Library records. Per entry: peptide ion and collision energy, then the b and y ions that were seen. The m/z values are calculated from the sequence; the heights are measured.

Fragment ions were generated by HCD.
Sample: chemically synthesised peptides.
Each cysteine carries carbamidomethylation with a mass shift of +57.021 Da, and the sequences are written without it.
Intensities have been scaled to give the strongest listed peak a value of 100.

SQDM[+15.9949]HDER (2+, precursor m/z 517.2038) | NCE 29
(175.119 48) <y1>
(216.098 41) <b2>
(304.162 100) <y2>
(331.125 14) <b3>
(352.145 10) <y5 2+>
(419.188 19) <y3>
(556.247 15) <y4>
(703.283 33) <y5>
(730.246 33) <b6>
(818.310 57) <y6>

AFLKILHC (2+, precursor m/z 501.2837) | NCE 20
(179.048 100) <y1>
(219.113 66) <b2>
(316.107 48) <y2>
(332.197 23) <b3>
(335.689 4) <y5 2+>
(392.231 76) <y6 2+>
(412.263 54) <b7 2+>
(429.191 20) <y3>
(460.292 6) <b4>
(465.765 39) <y7 2+>
(542.276 43) <y4>
(573.376 18) <b5>
(670.370 62) <y5>
(686.460 30) <b6>
(783.455 73) <y6>
(823.519 76) <b7>

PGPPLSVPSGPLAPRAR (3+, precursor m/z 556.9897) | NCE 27
(155.081 38) <b2>
(175.119 6) <y1>
(250.159 1) <y4 2+>
(252.134 12) <b3>
(349.187 4) <b4>
(390.746 2) <y7 2+>
(462.271 9) <b5>
(462.772 1) <y9 2+>
(499.310 2) <y4>
(511.299 47) <y10 2+>
(549.303 3) <b6>
(560.833 17) <y11 2+>
(604.349 34) <y12 2+>
(648.372 5) <b7>
(660.891 14) <y13 2+>
(709.417 100) <y14 2+>
(757.944 20) <y15 2+>
(786.454 40) <y16 2+>

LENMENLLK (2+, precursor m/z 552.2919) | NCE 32
(147.113 13) <y1>
(243.134 47) <b2>
(260.197 11) <y2>
(357.177 17) <b3>
(373.281 9) <y3>
(374.207 2) <y6 2+>
(431.229 1) <y7 2+>
(487.324 15) <y4>
(488.217 4) <b4>
(616.366 23) <y5>
(731.303 4) <b6>
(747.407 23) <y6>
(861.450 100) <y7>
(990.492 34) <y8>